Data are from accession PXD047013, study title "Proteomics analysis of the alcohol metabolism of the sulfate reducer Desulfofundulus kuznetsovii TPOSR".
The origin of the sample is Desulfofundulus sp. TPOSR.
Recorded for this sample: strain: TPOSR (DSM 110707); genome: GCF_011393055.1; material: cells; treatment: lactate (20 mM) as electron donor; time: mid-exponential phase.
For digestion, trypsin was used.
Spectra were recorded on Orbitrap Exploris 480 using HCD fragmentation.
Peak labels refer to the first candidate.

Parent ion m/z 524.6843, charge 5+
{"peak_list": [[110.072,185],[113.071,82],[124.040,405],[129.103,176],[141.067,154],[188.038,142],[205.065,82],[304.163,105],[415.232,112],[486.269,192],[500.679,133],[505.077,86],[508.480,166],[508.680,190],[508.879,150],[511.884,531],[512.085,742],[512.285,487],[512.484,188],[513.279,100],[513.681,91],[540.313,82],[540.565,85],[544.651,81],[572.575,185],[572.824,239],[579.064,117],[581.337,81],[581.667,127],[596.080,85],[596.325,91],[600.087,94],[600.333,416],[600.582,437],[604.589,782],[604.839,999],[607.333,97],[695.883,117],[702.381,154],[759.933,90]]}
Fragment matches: [(415.232, "y5"), (486.269, "y6 +A"), (695.883, "y13++"), (759.933, "y14++ +K"), (544.651, "y15+++ +L"), (513.279, "y22^5"), (205.065, "b2 +GM(ox)"), (129.103, "y1-H2O"), (141.067, "b2-CH4SO"), (511.884, "precursor-CH4SO^5"), (110.072, "H immonium"), (512.085, "precursor-CH4SO^5 13C"), (512.285, "precursor-CH4SO^5 13C2"), (512.484, "precursor-CH4SO^5 13C3")]
Sequence: GM(ox)QERLEQLKQLREQIHAGGGPK - 90%
Modified residues: oxidation on M2; Chemical formula: C110H187N37O35S; Calculated mass: 2618.3711 Da; Share of listed intensity explained: 37%; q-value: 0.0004